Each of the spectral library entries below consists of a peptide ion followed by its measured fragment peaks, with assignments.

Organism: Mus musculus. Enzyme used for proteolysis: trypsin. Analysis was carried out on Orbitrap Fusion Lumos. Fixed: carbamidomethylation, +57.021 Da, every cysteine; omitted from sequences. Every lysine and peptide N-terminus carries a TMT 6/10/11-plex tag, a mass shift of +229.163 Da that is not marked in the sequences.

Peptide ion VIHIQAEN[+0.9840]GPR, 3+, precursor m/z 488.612
- 136.076:4
- 155.082:5 (GP internal)
- 158.093:5 (y1-NH3)
- 166.062:3
- 173.150:3
- 175.119:21 (y1)
- 176.160:3
- 202.072:4
- 215.115:3
- 221.104:5
- 230.171:34 (cleaved tag)
- 242.151:3 (IQ internal)
- 248.181:73
- 249.099:5
- 251.151:3 (IH internal)
- 255.146:10 (y2-NH3)
- 267.109:5
- 268.200:3
- 272.173:4 (y2)
- 273.135:7
- 276.198:9
- 290.195:24 (b3++)
- 301.130:6
- 301.245:15 (a1)
- 303.224:4
- 312.168:7 (y3-NH3)
- 321.120:3
- 322.188:12
- 328.256:3
- 329.194:100 (y3)
- 329.240:54 (b1)
- 345.198:4
- 349.115:5
- 359.214:4
- 367.126:10
- 376.277:19
- 398.216:5
- 410.767:4 (b5++)
- 412.580:5
- 414.329:11 (a2)
- 426.211:3 (y4-H2O)
- 427.195:5 (y4-NH3)
- 442.324:96 (b2)
- 444.221:15 (y4)
- 444.267:3
- 467.804:5
- 549.335:12
- 549.837:13
- 551.388:16 (a3)
- 573.264:4 (y5)
- 579.383:49 (b3)
- 604.388:5
- 609.309:5
- 618.366:3
- 644.301:11 (y6)
- 656.346:5
- 687.425:3
- 692.467:4 (b4)
- 755.336:5 (y7-NH3)
- 772.360:9 (y7)
- 850.489:7
- 940.535:3
- 941.537:3
- 943.544:3
Assignment confidence: 0.99

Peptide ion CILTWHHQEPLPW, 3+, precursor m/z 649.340
- 120.081:9
- 136.076:41
- 155.093:5
- 159.092:9 (imm. W)
- 183.150:6
- 187.108:7
- 188.071:17
- 205.098:20 (y1)
- 230.171:15 (cleaved tag)
- 248.181:6
- 263.070:10
- 266.125:16 (HQ internal)
- 275.126:7 (HH internal)
- 292.685:5
- 302.151:100 (y2)
- 334.108:6
- 337.151:5 (QEP-H2O internal)
- 338.136:5
- 355.162:7 (QEP internal)
- 375.208:6
- 375.709:7
- 376.277:4
- 377.158:7 (HQE-H2O internal)
- 390.202:16 (b1)
- 395.168:8 (HQE internal)
- 400.722:9
- 401.224:11
- 430.287:11
- 433.223:5
- 436.760:4
- 475.291:5 (a2)
- 492.221:5 (HQEP internal)
- 503.286:20 (b2)
- 506.785:10
- 520.782:13 (b6++)
- 531.335:13
- 575.314:13
- 589.312:17 (b7++)
- 597.825:14
- 602.372:24
- 616.370:23 (b3)
- 639.344:5
- 653.341:22 (b8++)
- 673.392:5
- 699.408:13 (b4-H2O)
- 703.403:6
- 703.866:5
- 717.418:43 (b4)
- 717.863:18 (b9++)
- 749.408:6
- 750.411:9
- 766.389:9 (b10++)
- 800.436:17
- 801.440:21
- 864.435:31
- 865.438:49
- 875.502:13 (a5)
- 885.487:16 (b5-H2O)
- 900.508:7
- 903.497:31 (b5)
- 963.504:7
- 964.506:15
- 1012.562:15 (a6)
- 1040.556:35 (b6)
Assignment confidence: 0.99

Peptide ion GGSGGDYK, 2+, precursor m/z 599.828
- 136.076:2 (imm. Y)
- 155.082:2
- 173.150:5
- 175.119:2
- 176.160:5
- 186.153:5
- 188.160:9
- 229.167:3
- 230.171:100 (cleaved tag)
- 248.181:2
- 254.151:3
- 259.197:4 (a1)
- 287.192:9 (b1)
- 304.141:6
- 313.244:3
- 316.219:4 (a2)
- 331.255:57
- 332.136:7
- 340.145:2
- 342.214:2
- 344.214:8 (b2)
- 368.140:13
- 376.277:19 (y1)
- 396.135:11
- 403.251:6 (a3)
- 431.246:8 (b3)
- 433.184:4
- 460.273:2 (a4)
- 461.179:8
- 488.268:5 (b4)
- 497.183:10
- 517.294:2 (a5)
- 525.178:7
- 526.180:7
- 539.340:56 (y2)
- 545.290:5 (b5)
- 562.315:3
- 563.300:3
- 588.332:7
- 590.823:3 (p-H2O++)
- 654.368:4 (y3)
- 659.315:2
- 660.317:73 (b6)
- 700.457:3
- 701.460:4
- 711.389:4 (y4)
- 768.411:7 (y5)
- 795.386:3 (a7)
- 823.381:8 (b7)
- 840.405:2
- 841.391:12
- 855.443:4 (y6)
- 884.395:3
- 888.417:2
- 912.464:7 (y7)
- 969.486:15
- 1011.499:2
- 1022.510:2
- 1023.504:7
- 1026.514:6
- 1040.523:28
- 1041.523:55
- 1043.532:34
- 1044.531:36
Assignment confidence: 0.99

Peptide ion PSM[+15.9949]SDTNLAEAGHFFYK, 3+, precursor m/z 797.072
- 120.081:12 (imm. F)
- 133.043:7
- 136.076:13 (imm. Y)
- 156.077:42
- 158.093:6
- 167.093:21
- 175.119:26
- 176.160:6
- 178.062:7
- 178.301:6
- 188.160:8
- 195.088:18
- 201.087:10
- 203.184:6
- 216.098:9
- 230.171:100 (cleaved tag)
- 248.181:39
- 257.140:13
- 266.125:12 (AGH internal)
- 272.172:6
- 285.135:8
- 286.104:7
- 298.098:15
- 315.260:7
- 316.108:17
- 329.240:6
- 343.255:12
- 376.277:60 (y1)
- 377.240:13
- 386.261:11 (a2)
- 414.256:13 (b2)
- 428.262:8
- 442.324:8
- 448.720:7
- 476.309:7
- 485.771:9 (y5++)
- 490.323:8
- 539.340:57 (y2)
- 546.266:9
- 561.292:9 (b3)
- 601.387:7
- 604.368:10
- 623.377:12
- 686.409:69 (y3)
- 699.352:29 (b5-CH4SO)
- 722.447:14
- 763.352:13 (b5)
- 766.939:6
- 800.401:9 (b6-CH4SO)
- 816.446:9 (y4-NH3)
- 833.477:57 (y4)
- 864.399:9 (b6)
- 899.483:7
- 914.443:44 (b7-CH4SO)
- 917.495:16
- 978.441:24 (b7)
- 981.492:11
- 990.542:8
- 1027.543:17
- 1098.574:10
- 1101.616:12
- 1227.615:15 (b10-CH4SO)
- 1298.652:9 (b11-CH4SO)
- 1355.664:12 (b12-CH4SO)
Assignment confidence: 0.95